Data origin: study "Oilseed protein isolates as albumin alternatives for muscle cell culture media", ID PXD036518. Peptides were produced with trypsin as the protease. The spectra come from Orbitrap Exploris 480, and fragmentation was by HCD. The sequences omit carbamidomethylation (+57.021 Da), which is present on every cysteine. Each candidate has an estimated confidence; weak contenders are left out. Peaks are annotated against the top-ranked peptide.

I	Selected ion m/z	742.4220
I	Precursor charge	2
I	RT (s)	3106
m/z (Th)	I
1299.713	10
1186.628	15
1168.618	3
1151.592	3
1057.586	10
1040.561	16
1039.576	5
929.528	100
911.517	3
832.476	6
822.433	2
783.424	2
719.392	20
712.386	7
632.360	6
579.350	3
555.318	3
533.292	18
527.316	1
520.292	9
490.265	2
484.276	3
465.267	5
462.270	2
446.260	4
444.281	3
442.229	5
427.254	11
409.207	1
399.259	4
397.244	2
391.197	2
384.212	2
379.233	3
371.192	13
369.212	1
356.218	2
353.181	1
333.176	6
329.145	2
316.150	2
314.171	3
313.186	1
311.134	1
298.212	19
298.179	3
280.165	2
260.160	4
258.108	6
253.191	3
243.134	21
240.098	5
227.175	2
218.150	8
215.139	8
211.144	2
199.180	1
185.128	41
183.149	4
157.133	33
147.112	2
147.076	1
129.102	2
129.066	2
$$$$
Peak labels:
147.11: y1
218.15: y2
333.18: y3
446.26: y4
533.29: y5
632.36: y6
719.39: y7
832.48: y8
929.53: y9
465.27: y9++
1057.59: y10
1186.63: y11
1299.71: y12
185.13: b2
298.21: b3
427.25: b4
555.32: b5
129.10: y1-H2O
316.15: y3-NH3
911.52: y9-H2O
1039.58: y10-H2O
1040.56: y10-NH3
520.29: y10-H2O++
1168.62: y11-H2O
157.13: a2
399.26: a4
527.32: a5
183.15: internal-PI-CO
199.18: internal-IL-CO
211.14: internal-PI
215.14: internal-LE-CO
227.18: internal-IL
240.10: internal-EQ-H2O
243.13: internal-LE
258.11: internal-EQ
353.18: internal-LEQ-H2O
356.22: internal-ILE
371.19: internal-LEQ
397.24: internal-PISV
484.28: internal-ILEQ
Suggested sequence: AILEQPISVSIDAK, 99%
Modifications: none
Formula: C66H114N16O22
Error: +0.1 ppm
Matched intensity: 88%
Bonds covered: 12 of 13
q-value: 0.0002
Measured neutral mass: 1482.829 Da
Order taken from the database: A1-I2